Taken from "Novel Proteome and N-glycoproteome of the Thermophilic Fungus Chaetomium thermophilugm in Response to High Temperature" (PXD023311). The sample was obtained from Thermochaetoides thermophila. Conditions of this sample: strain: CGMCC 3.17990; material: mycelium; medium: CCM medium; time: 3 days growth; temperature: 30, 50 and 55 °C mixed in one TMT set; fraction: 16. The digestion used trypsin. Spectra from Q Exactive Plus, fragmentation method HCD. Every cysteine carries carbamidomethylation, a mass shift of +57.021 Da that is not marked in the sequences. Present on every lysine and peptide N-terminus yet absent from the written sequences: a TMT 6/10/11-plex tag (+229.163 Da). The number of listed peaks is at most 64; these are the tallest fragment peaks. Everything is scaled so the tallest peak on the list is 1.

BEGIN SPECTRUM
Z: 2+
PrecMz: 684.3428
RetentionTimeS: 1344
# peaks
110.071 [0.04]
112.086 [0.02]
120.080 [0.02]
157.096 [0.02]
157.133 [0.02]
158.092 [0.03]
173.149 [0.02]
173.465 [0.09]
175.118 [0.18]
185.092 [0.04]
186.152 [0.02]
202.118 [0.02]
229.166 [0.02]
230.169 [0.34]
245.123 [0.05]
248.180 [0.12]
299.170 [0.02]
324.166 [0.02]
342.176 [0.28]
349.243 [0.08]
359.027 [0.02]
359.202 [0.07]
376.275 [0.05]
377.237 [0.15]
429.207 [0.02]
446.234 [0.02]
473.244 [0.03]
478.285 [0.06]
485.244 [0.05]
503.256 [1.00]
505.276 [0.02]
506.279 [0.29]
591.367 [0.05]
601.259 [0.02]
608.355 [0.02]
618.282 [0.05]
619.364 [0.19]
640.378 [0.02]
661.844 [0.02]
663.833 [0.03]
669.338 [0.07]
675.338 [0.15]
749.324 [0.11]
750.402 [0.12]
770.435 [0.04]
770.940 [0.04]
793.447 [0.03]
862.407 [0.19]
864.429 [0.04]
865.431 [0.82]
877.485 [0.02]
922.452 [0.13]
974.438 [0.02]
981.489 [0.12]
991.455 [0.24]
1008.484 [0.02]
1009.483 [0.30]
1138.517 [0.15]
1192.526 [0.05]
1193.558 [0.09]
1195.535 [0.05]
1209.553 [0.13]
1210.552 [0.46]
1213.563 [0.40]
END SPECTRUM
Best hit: FEIMDGSPSR
Match confidence: 99%
Other candidates: none
PTMs: only the fixed ones; Elemental formula: C56[13C]4H95N14[15N]O19S; Error: -3.2 ppm; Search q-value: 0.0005; Taxon: Chaetomium thermophilum; Neutral mass: 1366.671 Da; Order taken from the database: P8-S9
Annotation: 503.26 [y5]; 865.43 [b5]; 230.17 [cleaved tag]; 1009.48 [b7]; 506.28 [b2]; 342.18 [y3-NH3]; 991.46 [y9]; 619.36 [b3]; 862.41 [y8]; 175.12 [y1]; 675.34 [prec-H2O²⁺]; 377.24 [b1]; 922.45 [b6]; 981.49 [a7]; 750.40 [b4]; 749.32 [y7]; 1193.56 [b9]; 349.24 [a1]; 359.20 [y3]; 478.29 [a2]; 485.24 [y5-H2O]; 618.28 [y6]; 245.12 [y2-NH3]; 591.37 [a3]; 185.09 [int. SP]; 158.09 [y1-NH3]; 120.08 [immonium F]; 112.09 [immonium R-NH3]; 446.23 [y4]; 157.10 [int. SP-CO]; 601.26 [y6-NH3]; 429.21 [y4-NH3]